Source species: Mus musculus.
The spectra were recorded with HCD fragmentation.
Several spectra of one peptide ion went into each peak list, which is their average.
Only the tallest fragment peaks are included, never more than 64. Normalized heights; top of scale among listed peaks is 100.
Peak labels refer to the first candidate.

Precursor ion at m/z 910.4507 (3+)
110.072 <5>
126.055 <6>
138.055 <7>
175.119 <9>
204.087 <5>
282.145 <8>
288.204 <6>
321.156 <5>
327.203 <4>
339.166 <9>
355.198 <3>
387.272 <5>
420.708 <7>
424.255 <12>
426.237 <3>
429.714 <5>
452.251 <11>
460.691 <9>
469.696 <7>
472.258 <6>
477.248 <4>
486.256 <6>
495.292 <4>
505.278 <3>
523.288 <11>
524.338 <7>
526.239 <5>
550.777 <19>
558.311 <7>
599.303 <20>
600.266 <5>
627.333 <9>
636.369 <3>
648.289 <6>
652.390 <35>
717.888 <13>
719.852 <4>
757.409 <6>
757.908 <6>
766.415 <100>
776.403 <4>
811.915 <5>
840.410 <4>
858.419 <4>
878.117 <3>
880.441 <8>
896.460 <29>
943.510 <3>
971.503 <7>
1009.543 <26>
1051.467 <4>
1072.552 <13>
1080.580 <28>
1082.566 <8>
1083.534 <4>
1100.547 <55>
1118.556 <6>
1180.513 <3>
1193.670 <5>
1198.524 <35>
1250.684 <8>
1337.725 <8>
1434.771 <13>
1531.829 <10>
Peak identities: 110.07 immonium H, 175.12 y1, 282.15 int PPS, 288.20 y2, 339.17 int PPSG, 355.20 int PSGL, 387.27 y3, 426.24 int PSGLA, 429.71 b7-H3PO4++, 452.25 int PPSGL, 469.70 b7-H2O++, 486.26 b8-H3PO4++, 505.28 y9++, 523.29 int PPSGLA, 526.24 b8-H2O++, 550.78 b9-H3PO4++, 558.31 b3, 599.30 b10-H3PO4++, 627.33 b4-H3PO4, 648.29 b10++, 652.39 y6, 717.89 y14++, 719.85 b13-H3PO4++, 757.41 y15-H2O++, 757.91 y15-NH3++, 766.42 y15++, 776.40 b14-H3PO4++, 811.92 b15-H3PO4++, 858.42 b7-H3PO4, 896.46 y8, 971.50 b8-H3PO4, 1009.54 y9, 1051.47 b8-H2O, 1080.58 y10, 1100.55 b9-H3PO4, 1180.51 b9-H2O, 1193.67 y11, 1198.52 b9, 1250.68 y12, 1337.73 y13, 1434.77 y14, 1531.83 y15
Hits:
* [+144.1021]-RQES[+79.9663]GSSLEPPSGLALEDGAHVLR, 0.55
* [+144.1021]-RQESGS[+79.9663]SLEPPSGLALEDGAHVLR, 0.25
* [+144.1021]-RQESGSS[+79.9663]LEPPSGLALEDGAHVLR, 0.20
Source protein: Trafficking protein particle complex subunit 10 (Trappc10, Q3TLI0); Residues: 704-727; Organism: Mus musculus